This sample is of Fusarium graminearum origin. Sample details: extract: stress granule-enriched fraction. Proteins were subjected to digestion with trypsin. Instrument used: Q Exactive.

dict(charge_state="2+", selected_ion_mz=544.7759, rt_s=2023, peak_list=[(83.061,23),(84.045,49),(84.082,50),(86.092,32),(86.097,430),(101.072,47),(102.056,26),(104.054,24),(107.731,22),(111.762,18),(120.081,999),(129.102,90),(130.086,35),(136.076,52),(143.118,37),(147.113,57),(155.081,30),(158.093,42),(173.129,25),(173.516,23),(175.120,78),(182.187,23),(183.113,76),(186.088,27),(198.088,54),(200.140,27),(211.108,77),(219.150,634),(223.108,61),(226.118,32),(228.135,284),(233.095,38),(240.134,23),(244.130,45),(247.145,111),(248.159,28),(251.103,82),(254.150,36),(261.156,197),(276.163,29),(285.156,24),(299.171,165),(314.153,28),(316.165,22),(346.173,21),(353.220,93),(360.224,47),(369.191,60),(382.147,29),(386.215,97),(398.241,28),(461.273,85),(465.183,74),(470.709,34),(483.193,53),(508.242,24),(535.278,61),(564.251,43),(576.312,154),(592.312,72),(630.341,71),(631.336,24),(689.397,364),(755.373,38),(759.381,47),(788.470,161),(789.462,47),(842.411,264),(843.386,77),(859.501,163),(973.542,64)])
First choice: FVSYMTVNK
Probability correct: 99%
PTMs: none
Intensity explained: 48%
Neutral mass: 1087.537 Da
Peak assignments:
120.08	imm F
219.15	a2
842.41	y7
261.16	y2
247.15	b2
129.10	y1-H2O
461.27	y4
251.10	internal SY
592.31	y5
223.11	internal SY-CO
369.19	y6-H2O²⁺
147.11	y1
483.19	internal SYMT
136.08	imm Y
84.08	imm K-NH3
360.22	y3
244.13	y2-NH3
233.10	internal MT
755.37	y6
130.09	y1-NH3
382.15	internal SYM
104.05	imm M
316.17	b3-H2O
Likely also present: LNAVLNSVTR (2+, m/z 543.82): y1 175.12, b2 228.14, b3 299.17, b4 398.24, y5 576.31, y6 689.40, y7 788.47, y8 859.50, y9 973.54